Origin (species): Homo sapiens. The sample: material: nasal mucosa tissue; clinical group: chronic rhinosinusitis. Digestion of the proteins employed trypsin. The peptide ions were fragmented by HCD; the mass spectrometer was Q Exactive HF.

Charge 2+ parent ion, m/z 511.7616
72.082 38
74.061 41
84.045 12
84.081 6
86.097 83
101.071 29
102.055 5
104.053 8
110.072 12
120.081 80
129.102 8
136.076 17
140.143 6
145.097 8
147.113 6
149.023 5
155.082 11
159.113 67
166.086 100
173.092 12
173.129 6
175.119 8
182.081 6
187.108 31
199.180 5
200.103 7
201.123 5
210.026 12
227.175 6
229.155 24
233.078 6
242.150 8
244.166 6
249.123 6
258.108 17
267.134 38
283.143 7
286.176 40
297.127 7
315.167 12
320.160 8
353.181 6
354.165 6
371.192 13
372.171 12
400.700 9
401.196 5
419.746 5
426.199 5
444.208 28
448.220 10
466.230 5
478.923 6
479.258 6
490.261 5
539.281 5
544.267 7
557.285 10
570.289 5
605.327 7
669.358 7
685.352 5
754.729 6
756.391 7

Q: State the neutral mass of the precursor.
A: Using (m/z − 1.00728) × 2, the mass is 1021.509 Da.

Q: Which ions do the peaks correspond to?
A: 166.086 -> y1 +F, 267.134 -> y2 +T, 466.230 -> y4 +QA, 187.108 -> b2 +SV, 315.167 -> b3 +Q, 444.208 -> b4 +E, 685.352 -> b6 +IQ, 756.391 -> b7 +A, 249.123 -> y2-H2O, 320.160 -> y3-H2O, 448.220 -> y4-H2O, 426.199 -> b4-H2O, 539.281 -> b5-H2O, 159.113 -> a2, 145.097 -> internal AT-CO, 155.082 -> internal AT-H2O, 173.092 -> internal AT, 200.103 -> internal QA, 242.150 -> internal IQ, 258.108 -> internal QE, 353.181 -> internal QEI-H2O, 371.192 -> internal QEI, 72.082 -> immonium V, 74.061 -> immonium T, 84.045 -> immonium E-H2O, 86.097 -> immonium L/I, 101.071 -> immonium Q, 102.055 -> immonium E, 120.081 -> immonium F

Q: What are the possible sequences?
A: SVQEIQATF
Posterior probability: 99%

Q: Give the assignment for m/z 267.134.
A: The peak at m/z 267.134 is y2: the last 2 residues (TF), charge 1+.

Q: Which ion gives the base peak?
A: The peak at m/z 166.086 is y1: the last residue (F), charge 1+.

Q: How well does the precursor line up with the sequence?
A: The calculated m/z comes out at 511.7613, for an error of +0.6 ppm.